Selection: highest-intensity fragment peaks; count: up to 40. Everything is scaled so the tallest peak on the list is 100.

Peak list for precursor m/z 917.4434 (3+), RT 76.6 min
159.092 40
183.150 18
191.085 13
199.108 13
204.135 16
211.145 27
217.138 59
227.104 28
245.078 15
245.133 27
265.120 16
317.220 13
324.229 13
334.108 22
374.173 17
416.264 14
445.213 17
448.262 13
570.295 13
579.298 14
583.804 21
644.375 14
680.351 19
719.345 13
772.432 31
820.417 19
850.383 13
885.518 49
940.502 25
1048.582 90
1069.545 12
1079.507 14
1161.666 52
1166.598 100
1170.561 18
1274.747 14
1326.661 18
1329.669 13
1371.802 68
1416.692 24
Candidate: MIAEVDTTN(+0.98)SGTISYPEFLTMMLGK (0.55) / MIAEVDTTNSGTISYPEFLTMMLGK selected as M+1 (0.35)
The extra dalton could be deamidation or an isotope peak.
Annotation, assuming the first:
- 204.14: y2+
- 317.22: y3+
- 448.26: y4+
- 579.30: y5+
- 680.35: y6+
- 940.50: y8+
- 1069.55: y9+
- 1166.60: y10+
- 583.80: y10++
- 1329.67: y11+
- 1416.69: y12+
- 245.13: b2+
- 445.21: b4+
- 217.14: a2+
- 374.17: internal PEF
- 719.35: internal PEFLTM

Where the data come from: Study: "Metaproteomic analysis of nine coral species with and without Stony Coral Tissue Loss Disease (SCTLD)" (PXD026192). Experimental condition: organism: Diploria labyrinthiformis; material: coral nubbin (tissue with skeleton). Enzyme used for proteolysis: trypsin. Instrument used: Orbitrap Fusion Lumos.